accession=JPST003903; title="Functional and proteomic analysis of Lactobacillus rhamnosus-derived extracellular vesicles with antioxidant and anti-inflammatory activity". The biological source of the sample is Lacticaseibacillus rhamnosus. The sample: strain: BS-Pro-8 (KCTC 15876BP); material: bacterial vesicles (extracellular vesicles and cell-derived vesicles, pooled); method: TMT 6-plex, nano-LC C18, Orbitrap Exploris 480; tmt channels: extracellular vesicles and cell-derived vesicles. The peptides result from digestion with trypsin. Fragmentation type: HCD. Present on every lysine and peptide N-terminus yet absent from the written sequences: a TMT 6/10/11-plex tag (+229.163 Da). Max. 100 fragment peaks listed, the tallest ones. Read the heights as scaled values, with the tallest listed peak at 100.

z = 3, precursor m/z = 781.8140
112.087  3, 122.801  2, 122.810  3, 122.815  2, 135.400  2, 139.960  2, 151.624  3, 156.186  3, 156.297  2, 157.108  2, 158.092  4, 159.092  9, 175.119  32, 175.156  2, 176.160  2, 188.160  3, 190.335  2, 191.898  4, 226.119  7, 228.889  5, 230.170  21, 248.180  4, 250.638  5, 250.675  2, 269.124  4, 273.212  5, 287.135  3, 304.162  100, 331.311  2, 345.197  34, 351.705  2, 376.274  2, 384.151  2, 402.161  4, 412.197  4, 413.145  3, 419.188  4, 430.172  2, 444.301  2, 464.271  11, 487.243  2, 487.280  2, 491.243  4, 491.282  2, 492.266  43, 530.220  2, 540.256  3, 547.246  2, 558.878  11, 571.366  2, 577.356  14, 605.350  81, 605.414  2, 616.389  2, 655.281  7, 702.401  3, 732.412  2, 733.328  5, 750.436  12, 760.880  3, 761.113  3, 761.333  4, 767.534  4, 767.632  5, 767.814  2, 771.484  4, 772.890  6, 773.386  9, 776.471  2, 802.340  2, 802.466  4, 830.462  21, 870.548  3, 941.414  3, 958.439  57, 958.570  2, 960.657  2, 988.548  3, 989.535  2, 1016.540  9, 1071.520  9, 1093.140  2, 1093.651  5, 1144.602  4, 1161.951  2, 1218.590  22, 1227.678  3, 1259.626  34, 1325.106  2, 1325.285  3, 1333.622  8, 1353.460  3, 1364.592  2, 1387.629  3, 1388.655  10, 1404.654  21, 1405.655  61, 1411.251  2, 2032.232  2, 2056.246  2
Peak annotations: 376.274 y1, 960.657 y5, 558.878 y7(2+), 616.389 y8(2+), 571.366 b3, 771.484 b5, 870.548 b6, 1227.678 b9, 444.301 a2, 230.170 intact tag
Suggested sequence: ELVTVVQNDGVLGGKK
Confidence in the match: probable
Elemental formula: C96[13C]12H186N23[15N]3O30
Theoretical neutral mass: 2342.4142 Da
Backbone bonds with an ion: 7 of 15
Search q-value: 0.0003
From protein: Pyruvate kinase (pyk, A0A7Y7UHL5)
Location: 144-159
Organism: Lacticaseibacillus rhamnosus
Neutral mass: 2342.420 Da
Order taken from the database: E1-V3, T4-V5, Q7-N8, G10-V11, L12-K15
Another precursor seems to contribute: DFLPQWQDER, 2+, precursor 781.90. Ions: 175.119 y1, 304.162 y2, 419.188 y3, 492.266 b2, 547.246 y4, 605.350 b3, 702.401 b4, 733.328 y5, 830.462 b5, 958.439 y7, 1016.540 b6, 1071.520 y8, 1144.602 b7, 1218.590 y9, 1259.626 b8